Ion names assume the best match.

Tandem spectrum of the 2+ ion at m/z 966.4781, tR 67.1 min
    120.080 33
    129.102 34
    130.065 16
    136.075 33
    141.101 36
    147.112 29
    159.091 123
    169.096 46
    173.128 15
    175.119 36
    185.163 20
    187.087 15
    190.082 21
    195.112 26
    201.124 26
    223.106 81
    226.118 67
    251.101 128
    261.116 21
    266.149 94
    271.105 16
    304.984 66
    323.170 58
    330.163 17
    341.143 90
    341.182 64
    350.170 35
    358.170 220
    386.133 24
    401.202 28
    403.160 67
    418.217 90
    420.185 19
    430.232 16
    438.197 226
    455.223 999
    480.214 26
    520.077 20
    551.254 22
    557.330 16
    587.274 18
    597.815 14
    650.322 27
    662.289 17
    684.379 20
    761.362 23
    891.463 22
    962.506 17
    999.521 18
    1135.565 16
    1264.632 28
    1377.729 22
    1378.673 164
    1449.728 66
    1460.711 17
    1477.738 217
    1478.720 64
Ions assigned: y5 at 455.223, y5-NH3 at 438.197, y4 at 358.170, b13 at 1477.738, b12 at 1378.673, immonium W at 159.091, int PPA at 266.149, y4-NH3 at 341.143, b3 at 403.160, int PAG at 226.118, int PPAG at 323.170, int PA at 169.096, int PA-CO at 141.101, b11 at 1264.632, int TDLA at 401.202, int PP at 195.112, b17-H2O 2+ at 891.463, y3 at 261.116, y2 at 190.082, b5 at 587.274, int TDL at 330.163, b13-NH3 at 1460.711
Assignment: WTDLALQGLHENVPPAGN
Match confidence: 90%
Intensity explained: 69%; Bonds covered: 8 of 17; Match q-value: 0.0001; Protein's organism: Mus musculus

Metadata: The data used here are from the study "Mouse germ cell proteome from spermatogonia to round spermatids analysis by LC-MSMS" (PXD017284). Sample source (organism): Mus musculus. Sample details: material: male germ cells; fraction: fraction 2. The digestion used trypsin. Instrument = Q Exactive HF; fragmentation = HCD.